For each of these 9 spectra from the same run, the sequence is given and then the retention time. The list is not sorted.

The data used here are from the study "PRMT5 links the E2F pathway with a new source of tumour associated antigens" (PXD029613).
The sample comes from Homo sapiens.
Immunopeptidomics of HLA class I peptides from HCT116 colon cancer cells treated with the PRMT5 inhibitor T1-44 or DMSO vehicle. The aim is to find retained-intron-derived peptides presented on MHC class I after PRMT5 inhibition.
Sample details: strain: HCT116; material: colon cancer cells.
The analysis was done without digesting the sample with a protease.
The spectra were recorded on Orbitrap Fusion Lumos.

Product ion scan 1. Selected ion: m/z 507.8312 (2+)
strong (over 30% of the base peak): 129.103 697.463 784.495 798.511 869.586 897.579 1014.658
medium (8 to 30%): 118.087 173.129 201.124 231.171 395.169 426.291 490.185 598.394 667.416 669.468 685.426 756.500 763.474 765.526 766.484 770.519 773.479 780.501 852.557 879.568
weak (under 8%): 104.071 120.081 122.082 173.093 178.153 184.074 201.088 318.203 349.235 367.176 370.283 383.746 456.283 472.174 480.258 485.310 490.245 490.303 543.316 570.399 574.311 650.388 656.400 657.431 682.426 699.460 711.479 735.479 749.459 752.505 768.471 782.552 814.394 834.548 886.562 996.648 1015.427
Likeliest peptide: KLKDIVSLV
Est. probability: 99%
Assignments: y1 at 118.087; y2 at 231.171; y3 at 318.203; y7 at 773.479; y8 at 886.562; b3 at 370.283; b4 at 485.310; b5 at 598.394; b6 at 697.463; b6++ at 349.235; b7 at 784.495; b8 at 897.579; b7-H2O at 766.484; b7-H2O++ at 383.746; b8-H2O at 879.568; a5 at 570.399; a6 at 669.468; a7 at 756.500; a8 at 869.586; parent at 1014.658; internal-KDIV at 456.283
Eluted at 58.7 min

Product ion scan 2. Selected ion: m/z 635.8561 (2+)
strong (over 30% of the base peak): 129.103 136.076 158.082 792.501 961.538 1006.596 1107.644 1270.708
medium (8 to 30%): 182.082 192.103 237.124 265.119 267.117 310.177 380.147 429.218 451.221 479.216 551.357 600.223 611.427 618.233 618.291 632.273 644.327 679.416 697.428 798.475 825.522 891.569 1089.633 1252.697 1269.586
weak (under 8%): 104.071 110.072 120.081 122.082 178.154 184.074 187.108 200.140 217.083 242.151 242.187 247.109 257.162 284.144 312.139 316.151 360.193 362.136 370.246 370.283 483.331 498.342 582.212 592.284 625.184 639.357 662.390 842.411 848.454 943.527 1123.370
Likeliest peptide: YTDVLQKIKY
Est. probability: 99%
Assignments: y1 at 182.082; y2 at 310.177; y4 at 551.357; y5 at 679.416; y6 at 792.501; y7 at 891.569; y8 at 1006.596; y9 at 1107.644; b2 at 265.119; b3 at 380.147; b4 at 479.216; b7 at 848.454; b8 at 961.538; b9 at 1089.633; y5-NH3 at 662.390; b2-H2O at 247.109; b3-H2O at 362.136; b8-H2O at 943.527; a2 at 237.124; a4 at 451.221; parent at 1270.708; internal-TD at 217.083; internal-LQ at 242.151; internal-KI at 242.187; internal-QK at 257.162; internal-TDV at 316.151; internal-LQK at 370.246; internal-KIK at 370.283; internal-LQKI at 483.331; internal-QKIK at 498.342; imm(Y) at 136.076
Eluted at 52.9 min

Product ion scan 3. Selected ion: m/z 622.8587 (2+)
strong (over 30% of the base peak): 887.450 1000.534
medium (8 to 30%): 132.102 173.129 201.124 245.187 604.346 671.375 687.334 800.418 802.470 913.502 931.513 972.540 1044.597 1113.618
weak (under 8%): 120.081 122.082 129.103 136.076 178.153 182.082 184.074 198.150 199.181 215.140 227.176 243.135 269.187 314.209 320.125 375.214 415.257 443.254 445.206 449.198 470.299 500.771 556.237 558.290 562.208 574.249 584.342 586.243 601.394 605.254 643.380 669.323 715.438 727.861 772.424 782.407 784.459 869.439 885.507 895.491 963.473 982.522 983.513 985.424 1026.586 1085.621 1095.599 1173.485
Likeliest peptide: SLLESNKDLLL
Est. probability: 99%
Assignments: y1 at 132.102; y2 at 245.187; y5 at 601.394; y6 at 715.438; y7 at 802.470; y8 at 931.513; y9 at 1044.597; b2 at 201.124; b3 at 314.209; b4 at 443.254; b7 at 772.424; b8 at 887.450; b9 at 1000.534; b9++ at 500.771; b10 at 1113.618; y2-H2O at 227.176; y7-H2O at 784.459; y8-H2O at 913.502; y9-H2O at 1026.586; b8-H2O at 869.439; b9-H2O at 982.522; b9-NH3 at 983.513; b10-H2O at 1095.599; a2 at 173.129; a4 at 415.257; a9 at 972.540; a10 at 1085.621; internal-LE-CO at 215.140; internal-LE at 243.135; internal-SNKD at 445.206; internal-KDLL at 470.299
Eluted at 72.1 min

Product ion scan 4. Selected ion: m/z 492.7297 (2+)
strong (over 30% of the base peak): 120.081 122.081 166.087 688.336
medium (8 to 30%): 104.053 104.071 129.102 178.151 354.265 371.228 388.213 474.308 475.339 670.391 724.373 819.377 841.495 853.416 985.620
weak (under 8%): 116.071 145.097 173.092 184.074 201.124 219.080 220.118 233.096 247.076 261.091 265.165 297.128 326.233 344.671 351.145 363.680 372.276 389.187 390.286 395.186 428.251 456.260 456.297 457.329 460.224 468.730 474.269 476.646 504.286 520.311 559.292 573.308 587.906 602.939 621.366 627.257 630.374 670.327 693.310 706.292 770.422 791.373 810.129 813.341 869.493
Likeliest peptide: MEKAIDMF
Est. probability: 99%
Assignments: y1 at 166.087; y2 at 297.128; y6 at 724.373; y7 at 853.416; b2 at 261.091; b3 at 389.187; b4 at 460.224; b5 at 573.308; b6 at 688.336; b6++ at 344.671; b7 at 819.377; b6-H2O at 670.327; a2 at 233.096; internal-KAID at 428.251; imm(M) at 104.053; imm(F) at 120.081
Eluted at 59.9 min

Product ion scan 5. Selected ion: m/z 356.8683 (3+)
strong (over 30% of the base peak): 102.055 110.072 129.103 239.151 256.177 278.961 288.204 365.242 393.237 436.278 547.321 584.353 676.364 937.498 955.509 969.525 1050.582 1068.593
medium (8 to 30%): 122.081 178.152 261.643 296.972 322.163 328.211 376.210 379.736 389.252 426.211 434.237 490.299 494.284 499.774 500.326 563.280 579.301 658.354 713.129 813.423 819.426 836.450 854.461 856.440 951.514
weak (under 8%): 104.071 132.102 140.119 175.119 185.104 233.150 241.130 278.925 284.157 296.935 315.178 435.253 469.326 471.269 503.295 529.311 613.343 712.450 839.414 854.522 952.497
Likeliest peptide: VRHEGTRTL
Est. probability: 99%
Assignments: y1 at 132.102; y2 at 233.150; y3 at 389.252; y4 at 490.299; y5 at 547.321; y6 at 676.364; y7 at 813.423; y8 at 969.525; b2 at 256.177; b3 at 393.237; b4++ at 261.643; b5 at 579.301; b7 at 836.450; b8 at 937.498; y5-H2O at 529.311; y6-H2O at 658.354; y8-H2O at 951.514; y8-NH3 at 952.497; b2-NH3 at 239.151; b3-NH3 at 376.210; b7-NH3 at 819.426; a3 at 365.242; parent at 1068.593; internal-GTR at 315.178; imm(E) at 102.055; imm(H) at 110.072
Eluted at 23.3 min

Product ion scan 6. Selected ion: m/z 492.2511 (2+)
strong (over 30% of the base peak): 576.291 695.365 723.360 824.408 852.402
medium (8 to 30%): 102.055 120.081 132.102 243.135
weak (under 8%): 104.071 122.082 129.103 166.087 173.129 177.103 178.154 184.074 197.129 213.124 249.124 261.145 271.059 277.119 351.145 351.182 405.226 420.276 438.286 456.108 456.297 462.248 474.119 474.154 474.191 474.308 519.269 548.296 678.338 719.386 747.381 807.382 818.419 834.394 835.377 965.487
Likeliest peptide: RTFGGGFEL
Est. probability: 99%
Assignments: y1 at 132.102; y2 at 261.145; b3 at 405.226; b4 at 462.248; b5 at 519.269; b6 at 576.291; b7 at 723.360; b8 at 852.402; y2-H2O at 243.135; b8-H2O at 834.394; b8-NH3 at 835.377; a6 at 548.296; a7 at 695.365; a8 at 824.408; internal-TF at 249.124; internal-FE at 277.119; imm(E) at 102.055; imm(F) at 120.081
Eluted at 60.9 min

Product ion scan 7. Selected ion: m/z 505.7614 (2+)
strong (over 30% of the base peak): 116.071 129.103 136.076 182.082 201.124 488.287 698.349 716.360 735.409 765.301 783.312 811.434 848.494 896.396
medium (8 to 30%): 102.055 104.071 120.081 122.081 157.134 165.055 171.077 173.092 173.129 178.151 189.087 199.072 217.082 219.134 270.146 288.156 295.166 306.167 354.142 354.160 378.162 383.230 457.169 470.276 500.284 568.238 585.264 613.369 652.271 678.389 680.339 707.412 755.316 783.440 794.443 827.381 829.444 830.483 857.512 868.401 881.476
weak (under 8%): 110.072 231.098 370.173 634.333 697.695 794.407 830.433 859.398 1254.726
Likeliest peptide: ESSGNKLLY
Est. probability: 99%
Assignments: y1 at 182.082; y2 at 295.166; y6 at 707.412; y7 at 794.443; y8 at 881.476; b2 at 217.082; b7 at 716.360; b8 at 829.444; b2-H2O at 199.072; b5-H2O at 457.169; b6-H2O at 585.264; b7-H2O at 698.349; b8-H2O at 811.434; a1 at 102.055; a2 at 189.087; imm(Y) at 136.076
Eluted at 42.8 min

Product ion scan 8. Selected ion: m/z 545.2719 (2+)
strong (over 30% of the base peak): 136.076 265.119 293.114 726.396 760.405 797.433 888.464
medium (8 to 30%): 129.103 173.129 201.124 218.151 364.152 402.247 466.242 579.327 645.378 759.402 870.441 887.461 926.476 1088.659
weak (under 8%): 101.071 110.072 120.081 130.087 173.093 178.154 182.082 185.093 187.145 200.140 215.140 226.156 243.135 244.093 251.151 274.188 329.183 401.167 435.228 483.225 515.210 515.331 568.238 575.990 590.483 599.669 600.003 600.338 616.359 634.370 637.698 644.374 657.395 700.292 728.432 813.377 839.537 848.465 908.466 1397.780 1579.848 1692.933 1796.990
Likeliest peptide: YEAFLQRY
Est. probability: 99%
Assignments: y1 at 182.082; y3 at 466.242; y4 at 579.327; y5 at 726.396; y6 at 797.433; y7 at 926.476; b2 at 293.114; b3 at 364.152; b7 at 908.466; a2 at 265.119; imm(Q) at 101.071; imm(F) at 120.081; imm(Y) at 136.076
Probably mixed in: SLQDEIQRV, 2+, precursor 544.29. Ions: b2 at 201.124; y2 at 274.188; b3 at 329.183; y3 at 402.247; y4 at 515.331; y5 at 644.374; y6 at 759.402; y7 at 887.461
Eluted at 56.3 min

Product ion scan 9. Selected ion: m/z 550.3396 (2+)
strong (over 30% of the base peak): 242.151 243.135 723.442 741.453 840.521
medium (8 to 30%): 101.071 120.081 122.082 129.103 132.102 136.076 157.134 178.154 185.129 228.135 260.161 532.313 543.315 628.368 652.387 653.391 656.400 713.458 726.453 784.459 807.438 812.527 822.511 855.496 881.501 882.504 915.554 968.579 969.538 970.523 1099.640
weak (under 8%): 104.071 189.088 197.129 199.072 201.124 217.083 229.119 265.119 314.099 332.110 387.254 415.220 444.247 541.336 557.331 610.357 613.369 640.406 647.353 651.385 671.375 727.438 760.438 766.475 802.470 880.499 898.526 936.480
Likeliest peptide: ALLKDSIVQL
Est. probability: 99%
Assignments: y1 at 132.102; y2 at 260.161; y7 at 802.470; y8 at 915.554; b2 at 185.129; b5 at 541.336; b6 at 628.368; b7 at 741.453; b8 at 840.521; b9 at 968.579; y2-H2O at 242.151; y2-NH3 at 243.135; y7-H2O at 784.459; y8-NH3 at 898.526; b6-H2O at 610.357; b7-H2O at 723.442; b8-H2O at 822.511; a2 at 157.134; a7 at 713.458; a8 at 812.527; internal-SI at 201.124; internal-VQ at 228.135; internal-DSIV at 415.220; internal-LKDS at 444.247; imm(Q) at 101.071
Eluted at 68.7 min